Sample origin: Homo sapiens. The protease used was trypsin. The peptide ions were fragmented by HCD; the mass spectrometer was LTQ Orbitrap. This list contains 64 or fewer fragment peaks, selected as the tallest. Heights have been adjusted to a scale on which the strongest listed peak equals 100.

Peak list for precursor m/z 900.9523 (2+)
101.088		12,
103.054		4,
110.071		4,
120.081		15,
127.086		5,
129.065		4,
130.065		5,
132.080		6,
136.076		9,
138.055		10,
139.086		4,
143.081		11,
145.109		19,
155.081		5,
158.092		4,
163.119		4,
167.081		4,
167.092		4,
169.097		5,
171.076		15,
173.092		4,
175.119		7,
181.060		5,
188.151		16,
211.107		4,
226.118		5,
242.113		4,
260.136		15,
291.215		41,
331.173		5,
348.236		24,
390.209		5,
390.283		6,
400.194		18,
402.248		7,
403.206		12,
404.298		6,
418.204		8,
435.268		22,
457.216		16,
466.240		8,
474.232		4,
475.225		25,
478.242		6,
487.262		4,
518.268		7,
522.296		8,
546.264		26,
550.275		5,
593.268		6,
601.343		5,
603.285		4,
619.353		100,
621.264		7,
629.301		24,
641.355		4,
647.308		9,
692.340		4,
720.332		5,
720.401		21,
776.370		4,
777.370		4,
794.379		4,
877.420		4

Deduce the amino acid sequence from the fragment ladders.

Precursor at m/z 900.9523 and 2+, hence neutral mass 1799.890 Da.

With water plus a proton (19.018) as the starting point, the y ladder from the C-terminus reads:
y1 291.215: +272.197 = K(+144.10)
y2 348.236: +57.021 = G
y3 435.268: +87.032 = S
y4 522.296: +87.028 = S
y5 619.353: +97.057 = P
y6 720.401: +101.048 = T
Between the last y ion and the whole peptide (MH+): 1080.50 = a gap that this step does not resolve

Take a proton (1.007) as the start and read the b series from the N-terminus:
b1 260.136: +259.129 = D with the terminal +144.10
b2 331.173: +71.037 = A
b3 418.204: +87.031 = S
b4 475.225: +57.021 = G
b5 546.264: +71.039 = A
b6 647.308: +101.044 = T
b7 794.379: +147.071 = F

The complement of y 720.401 lies 287.12 from b 794.379: possibly M + R, or T + W (order not shown)

Sequence with mass gaps: (itraq4)-DASGATF(287.12 Da)TPSSGK(itraq4).

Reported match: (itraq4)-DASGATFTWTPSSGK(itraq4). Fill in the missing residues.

287.12 Da is TW, whose residues add up to 287.127.
The whole peptide comes to 1799.893 Da, against 1799.890 measured.

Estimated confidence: 99%
Annotated peaks:
y(1): 291.215
y(2): 348.236
y(3): 435.268
y(4): 522.296
y(5): 619.353
y(6): 720.401
b(1): 260.136
b(2): 331.173
b(3): 418.204
b(4): 475.225
b(5): 546.264
b(6): 647.308
b(7): 794.379
y(5)-H2O: 601.343
b(3)-H2O: 400.194
b(4)-H2O: 457.216
b(6)-H2O: 629.301
b(7)-H2O: 776.370
b(8)-H2O: 877.420
a(3): 390.209
a(5): 518.268
int GA: 129.065
int AT-H2O: 155.081
int AT: 173.092
imm(F): 120.081
cleaved tag: 145.109